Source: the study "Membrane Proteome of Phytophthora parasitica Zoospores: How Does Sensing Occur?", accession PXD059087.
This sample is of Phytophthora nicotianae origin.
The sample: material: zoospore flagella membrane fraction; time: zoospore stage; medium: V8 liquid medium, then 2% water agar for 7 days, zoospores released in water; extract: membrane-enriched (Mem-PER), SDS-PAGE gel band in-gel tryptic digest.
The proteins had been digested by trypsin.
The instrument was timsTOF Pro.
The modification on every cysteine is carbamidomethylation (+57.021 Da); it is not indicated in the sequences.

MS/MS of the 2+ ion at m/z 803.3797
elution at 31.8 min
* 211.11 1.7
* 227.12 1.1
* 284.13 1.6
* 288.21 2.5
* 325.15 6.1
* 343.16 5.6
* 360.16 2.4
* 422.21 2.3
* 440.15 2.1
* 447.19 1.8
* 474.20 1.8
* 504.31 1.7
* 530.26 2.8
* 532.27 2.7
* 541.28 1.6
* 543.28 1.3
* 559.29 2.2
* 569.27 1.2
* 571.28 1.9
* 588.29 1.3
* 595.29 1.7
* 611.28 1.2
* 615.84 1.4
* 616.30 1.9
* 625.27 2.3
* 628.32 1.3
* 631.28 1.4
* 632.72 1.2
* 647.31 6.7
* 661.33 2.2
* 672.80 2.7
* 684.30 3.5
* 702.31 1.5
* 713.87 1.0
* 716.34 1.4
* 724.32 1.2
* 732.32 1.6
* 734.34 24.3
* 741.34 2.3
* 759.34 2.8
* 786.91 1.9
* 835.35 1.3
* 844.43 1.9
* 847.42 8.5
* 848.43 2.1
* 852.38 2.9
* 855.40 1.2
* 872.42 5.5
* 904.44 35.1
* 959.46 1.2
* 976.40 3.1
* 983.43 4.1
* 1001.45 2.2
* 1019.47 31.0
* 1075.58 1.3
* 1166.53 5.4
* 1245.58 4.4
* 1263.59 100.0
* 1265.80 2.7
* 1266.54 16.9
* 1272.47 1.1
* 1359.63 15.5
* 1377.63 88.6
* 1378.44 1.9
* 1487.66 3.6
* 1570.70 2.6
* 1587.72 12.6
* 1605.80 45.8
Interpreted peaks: y2 (288.21), y4 (532.27), y5 (647.31), y6 (734.34), y7 (847.42), y8 (904.44), y9 (1019.47), y10 (1166.53), y11 (1263.59), y12 (1377.63), b3 (343.16), b6 (702.31), b7 (759.34), b8 (872.42), b9 (959.46), y9-H2O (1001.45), y11-H2O (1245.58), y12-H2O (1359.63), b2-H2O (211.11), b3-H2O (325.15), b5-H2O (569.27), b6-H2O (684.30), b8-NH3 (855.40), internal PFD (360.16), internal NPFD (474.20)
Plausible peptides:
* EVNPFDGLSDEDIR (very high, 99%)
PTMs: none
Molecular formula: C68H104N18O27
Calculated mass: 1604.7318 Da
Precursor mass error: +8.1 ppm
Share of listed intensity explained: 70%
Cleavages seen: 10 of 13
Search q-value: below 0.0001
Neutral mass: 1604.745 Da
Order not fixed by the main ion series: E1-V2, E11-D12, I13-R14